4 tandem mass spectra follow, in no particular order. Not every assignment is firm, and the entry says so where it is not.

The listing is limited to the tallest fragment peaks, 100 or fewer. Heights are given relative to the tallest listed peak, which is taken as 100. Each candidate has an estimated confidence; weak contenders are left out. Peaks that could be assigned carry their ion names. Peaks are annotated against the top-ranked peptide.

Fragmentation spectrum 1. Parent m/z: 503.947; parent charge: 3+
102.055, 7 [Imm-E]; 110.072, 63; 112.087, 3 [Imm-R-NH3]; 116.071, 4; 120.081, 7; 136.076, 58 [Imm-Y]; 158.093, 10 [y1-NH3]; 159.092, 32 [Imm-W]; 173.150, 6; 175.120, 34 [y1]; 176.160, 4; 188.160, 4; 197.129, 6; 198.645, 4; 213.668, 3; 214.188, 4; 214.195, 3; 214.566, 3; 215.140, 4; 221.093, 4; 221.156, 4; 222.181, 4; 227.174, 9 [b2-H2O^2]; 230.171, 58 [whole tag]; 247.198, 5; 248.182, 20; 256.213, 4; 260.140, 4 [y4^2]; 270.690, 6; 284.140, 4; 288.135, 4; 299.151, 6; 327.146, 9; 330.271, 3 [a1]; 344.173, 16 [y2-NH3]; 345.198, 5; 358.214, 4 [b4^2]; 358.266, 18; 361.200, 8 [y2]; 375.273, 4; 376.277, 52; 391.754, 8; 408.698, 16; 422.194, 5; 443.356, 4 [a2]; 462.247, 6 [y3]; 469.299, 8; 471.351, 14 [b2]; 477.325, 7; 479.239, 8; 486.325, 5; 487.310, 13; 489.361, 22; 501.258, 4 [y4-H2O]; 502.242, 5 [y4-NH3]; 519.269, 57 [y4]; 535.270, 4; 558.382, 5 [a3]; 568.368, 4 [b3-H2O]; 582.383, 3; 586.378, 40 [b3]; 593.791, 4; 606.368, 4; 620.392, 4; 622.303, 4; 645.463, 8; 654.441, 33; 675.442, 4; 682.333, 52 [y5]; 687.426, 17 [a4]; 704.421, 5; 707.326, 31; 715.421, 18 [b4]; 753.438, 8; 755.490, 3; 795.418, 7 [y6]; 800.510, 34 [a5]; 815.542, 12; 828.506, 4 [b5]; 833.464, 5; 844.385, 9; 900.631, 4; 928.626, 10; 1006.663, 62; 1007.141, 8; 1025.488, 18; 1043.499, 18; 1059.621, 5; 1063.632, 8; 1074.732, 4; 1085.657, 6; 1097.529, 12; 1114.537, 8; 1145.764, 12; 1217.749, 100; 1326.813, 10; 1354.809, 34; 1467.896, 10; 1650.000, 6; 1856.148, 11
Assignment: K(tmt)LDELYGTWR
P(correct): 99%
Chemical formula: C67[13C]4H109N16[15N]O19 | Protein: Large ribosomal subunit protein uL4 (RPL4, P36578)

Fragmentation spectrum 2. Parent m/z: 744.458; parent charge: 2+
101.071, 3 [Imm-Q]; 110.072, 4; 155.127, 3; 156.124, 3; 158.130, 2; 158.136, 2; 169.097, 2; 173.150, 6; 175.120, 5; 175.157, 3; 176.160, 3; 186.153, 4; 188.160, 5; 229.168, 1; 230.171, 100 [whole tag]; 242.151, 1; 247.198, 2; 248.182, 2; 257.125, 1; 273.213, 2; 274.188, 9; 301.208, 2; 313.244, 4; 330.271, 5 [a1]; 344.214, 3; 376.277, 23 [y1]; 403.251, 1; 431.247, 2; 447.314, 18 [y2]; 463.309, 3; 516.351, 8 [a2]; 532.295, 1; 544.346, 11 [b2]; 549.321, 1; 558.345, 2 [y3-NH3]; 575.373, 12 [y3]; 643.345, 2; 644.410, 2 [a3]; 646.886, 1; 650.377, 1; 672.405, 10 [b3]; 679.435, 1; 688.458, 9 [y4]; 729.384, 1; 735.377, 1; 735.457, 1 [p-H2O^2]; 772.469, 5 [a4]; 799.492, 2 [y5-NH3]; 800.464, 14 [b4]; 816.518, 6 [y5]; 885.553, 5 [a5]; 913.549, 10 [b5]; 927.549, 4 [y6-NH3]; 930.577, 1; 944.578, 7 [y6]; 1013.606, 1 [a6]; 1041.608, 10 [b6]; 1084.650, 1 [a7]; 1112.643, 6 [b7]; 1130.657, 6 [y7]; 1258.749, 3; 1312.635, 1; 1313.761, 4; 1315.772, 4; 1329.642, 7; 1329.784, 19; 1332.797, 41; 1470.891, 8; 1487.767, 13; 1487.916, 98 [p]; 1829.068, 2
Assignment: K(tmt)WQQLQAK(tmt)
P(correct): 95%
Chemical formula: C63[13C]8H116N16[15N]2O16 | Protein: Pre-mRNA-processing-splicing factor 8 (PRPF8, Q6P2Q9)

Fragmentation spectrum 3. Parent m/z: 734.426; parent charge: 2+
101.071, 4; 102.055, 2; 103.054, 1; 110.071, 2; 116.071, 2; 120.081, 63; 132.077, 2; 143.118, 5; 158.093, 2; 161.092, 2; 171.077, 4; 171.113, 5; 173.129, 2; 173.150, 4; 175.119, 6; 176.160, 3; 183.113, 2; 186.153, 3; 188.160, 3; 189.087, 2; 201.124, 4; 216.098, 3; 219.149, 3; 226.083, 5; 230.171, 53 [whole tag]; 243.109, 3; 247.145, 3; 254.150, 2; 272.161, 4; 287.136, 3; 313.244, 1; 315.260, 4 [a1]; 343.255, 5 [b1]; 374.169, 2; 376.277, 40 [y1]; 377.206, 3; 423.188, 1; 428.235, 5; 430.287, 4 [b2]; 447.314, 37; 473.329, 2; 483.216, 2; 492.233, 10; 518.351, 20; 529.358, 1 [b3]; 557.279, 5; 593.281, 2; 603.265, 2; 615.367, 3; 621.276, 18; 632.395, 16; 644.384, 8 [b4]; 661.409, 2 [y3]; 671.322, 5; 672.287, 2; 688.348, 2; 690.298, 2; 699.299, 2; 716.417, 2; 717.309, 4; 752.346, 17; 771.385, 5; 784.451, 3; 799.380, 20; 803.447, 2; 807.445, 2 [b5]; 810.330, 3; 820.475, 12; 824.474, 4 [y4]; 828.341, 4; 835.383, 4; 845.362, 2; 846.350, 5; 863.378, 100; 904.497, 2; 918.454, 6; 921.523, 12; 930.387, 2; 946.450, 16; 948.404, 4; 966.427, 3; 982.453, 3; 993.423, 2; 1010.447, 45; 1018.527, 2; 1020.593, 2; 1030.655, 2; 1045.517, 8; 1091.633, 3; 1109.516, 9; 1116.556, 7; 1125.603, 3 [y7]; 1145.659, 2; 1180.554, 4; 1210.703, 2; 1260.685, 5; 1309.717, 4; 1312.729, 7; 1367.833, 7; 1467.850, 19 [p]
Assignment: (tmt)-LSVDYGK(succ)K(tmt)
P(correct): 40%
Next best: other (60%)

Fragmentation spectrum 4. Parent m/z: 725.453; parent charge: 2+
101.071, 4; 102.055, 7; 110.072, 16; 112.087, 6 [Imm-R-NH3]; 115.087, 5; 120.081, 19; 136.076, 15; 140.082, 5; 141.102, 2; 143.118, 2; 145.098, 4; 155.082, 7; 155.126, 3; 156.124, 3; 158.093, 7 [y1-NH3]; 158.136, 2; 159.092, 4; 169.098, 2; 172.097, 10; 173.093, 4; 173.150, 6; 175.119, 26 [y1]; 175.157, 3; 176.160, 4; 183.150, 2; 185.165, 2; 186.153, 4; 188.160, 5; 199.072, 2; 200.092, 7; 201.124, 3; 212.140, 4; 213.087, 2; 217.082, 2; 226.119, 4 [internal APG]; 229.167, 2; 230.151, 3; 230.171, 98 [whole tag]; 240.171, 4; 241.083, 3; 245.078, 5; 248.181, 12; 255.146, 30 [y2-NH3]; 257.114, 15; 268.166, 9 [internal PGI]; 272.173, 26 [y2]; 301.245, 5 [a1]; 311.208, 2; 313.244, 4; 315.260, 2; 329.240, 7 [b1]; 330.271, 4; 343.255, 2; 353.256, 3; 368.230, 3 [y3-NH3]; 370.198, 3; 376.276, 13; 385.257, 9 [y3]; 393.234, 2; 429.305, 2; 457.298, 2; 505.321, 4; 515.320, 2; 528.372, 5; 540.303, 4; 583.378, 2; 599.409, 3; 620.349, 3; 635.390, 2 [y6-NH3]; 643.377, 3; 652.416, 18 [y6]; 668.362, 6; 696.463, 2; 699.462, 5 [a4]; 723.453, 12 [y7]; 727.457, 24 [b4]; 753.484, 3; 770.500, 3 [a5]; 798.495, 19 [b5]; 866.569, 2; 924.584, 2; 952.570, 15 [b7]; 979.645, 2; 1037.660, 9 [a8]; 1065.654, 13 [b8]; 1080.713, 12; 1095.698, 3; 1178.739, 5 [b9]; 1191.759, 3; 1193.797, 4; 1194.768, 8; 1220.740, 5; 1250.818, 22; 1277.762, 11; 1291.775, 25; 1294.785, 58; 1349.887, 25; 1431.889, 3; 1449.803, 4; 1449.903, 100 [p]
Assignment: (tmt)-VGLK(succ)APGIIPR
P(correct): 90%
Chemical formula: C64[13C]4H117N16[15N]O17 | Protein: ATP synthase F(1) complex subunit alpha, mitochondrial (ATP5F1A, P25705)

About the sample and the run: Species: Homo sapiens. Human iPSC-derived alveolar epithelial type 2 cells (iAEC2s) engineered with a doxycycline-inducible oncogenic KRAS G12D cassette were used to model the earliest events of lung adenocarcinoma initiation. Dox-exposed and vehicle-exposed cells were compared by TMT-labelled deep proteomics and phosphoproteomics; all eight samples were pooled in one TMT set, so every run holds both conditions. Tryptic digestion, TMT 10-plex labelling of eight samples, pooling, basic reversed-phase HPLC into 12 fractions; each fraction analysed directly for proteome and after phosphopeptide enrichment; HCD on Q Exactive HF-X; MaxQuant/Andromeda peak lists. Proteolytic enzyme: trypsin. The mass spectrometer was Q Exactive HF-X. Charge deconvolution was applied to those fragments whose charge was readable.